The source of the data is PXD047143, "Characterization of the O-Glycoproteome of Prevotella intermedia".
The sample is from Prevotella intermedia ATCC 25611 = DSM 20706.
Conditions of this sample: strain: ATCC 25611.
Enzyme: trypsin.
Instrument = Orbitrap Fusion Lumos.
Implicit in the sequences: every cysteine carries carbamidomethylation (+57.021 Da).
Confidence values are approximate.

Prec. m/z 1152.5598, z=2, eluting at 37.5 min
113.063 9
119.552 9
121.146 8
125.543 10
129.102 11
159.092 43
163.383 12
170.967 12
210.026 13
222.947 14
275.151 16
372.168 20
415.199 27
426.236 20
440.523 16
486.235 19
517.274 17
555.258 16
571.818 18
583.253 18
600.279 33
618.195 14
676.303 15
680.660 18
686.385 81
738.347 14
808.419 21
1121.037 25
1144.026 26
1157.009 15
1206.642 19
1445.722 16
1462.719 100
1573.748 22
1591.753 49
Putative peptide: IDWANIEPTYNAETPAEKNK (90%)
Modifications: none
Molecular formula: C102H154N26O35
Monoisotopic mass: 2303.1070 Da
Explained intensity: 56%
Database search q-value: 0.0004
Neutral mass: 2303.105 Da
Order not fixed by the main ion series: I1-W3, P8-T14, P15-K20
Peak annotations: 1462.719: y13 | 686.385: y6 | 1591.753: y14 | 159.092: imm. W | 600.279: b5 | 415.199: b3 | 1573.748: y14-H2O | 426.236: internal PAEK | 372.168: internal WAN | 486.235: b4 | 583.253: b5-NH3 | 129.102: y1-H2O